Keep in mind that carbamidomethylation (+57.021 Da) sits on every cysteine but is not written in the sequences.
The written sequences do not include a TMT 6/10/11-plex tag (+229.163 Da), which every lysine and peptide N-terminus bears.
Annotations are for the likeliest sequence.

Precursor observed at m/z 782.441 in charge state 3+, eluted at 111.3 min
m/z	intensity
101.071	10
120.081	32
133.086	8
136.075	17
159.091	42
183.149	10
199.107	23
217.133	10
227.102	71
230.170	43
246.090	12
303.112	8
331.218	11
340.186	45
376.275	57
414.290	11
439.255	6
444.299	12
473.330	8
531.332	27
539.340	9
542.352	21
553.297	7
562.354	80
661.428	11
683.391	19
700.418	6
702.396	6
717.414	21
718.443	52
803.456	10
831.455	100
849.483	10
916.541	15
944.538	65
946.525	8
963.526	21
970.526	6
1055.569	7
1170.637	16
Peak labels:
ion	m/z
imm. W	159.091
int. PE-CO	199.107
int. PE	227.102
cleaved tag	230.170
int. NM	246.090
int. NMG	303.112
b(1)	331.218
int. IPE	340.186
y(1)	376.275
int. PELV	439.255
b(2)	444.299
b(3)	531.332
int. PELVN	553.297
y(2)	562.354
y(3)	661.428
b(4)	717.414
y(4)	718.443
a(5)	803.456
b(5)	831.455
y(5)	849.483
a(6)	916.541
b(6)	944.538
y(6)	963.526
b(8)	1170.637
Peptide call: TLSWNIPELVNMGVWK
How sure: high
PTMs: only the fixed ones
Chemical formula: C104[13C]8H175N23[15N]2O27S
Calculated monoisotopic mass: 2344.3019 Da
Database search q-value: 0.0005
Taxon: Bos taurus
Neutral mass: 2344.301 Da
Peptide ends: one end was not made by the enzyme

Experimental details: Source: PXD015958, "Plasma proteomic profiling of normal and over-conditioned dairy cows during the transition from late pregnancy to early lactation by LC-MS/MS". The sample under study is from Bos taurus. The study asks how the plasma proteome of dairy cows changes during the transition from late pregnancy to early lactation, and whether it differs between over-conditioned (high body condition score) and normal cows. Plasma from 5 cows per group at days -49, +7 and +21 relative to calving was measured by TMT 10plex quantitative proteomics, with a pooled internal standard in each plex. Sample conditions: strain: Holstein; material: blood plasma. The digesting enzyme was trypsin. Mass spectrometer used: Q Exactive Plus.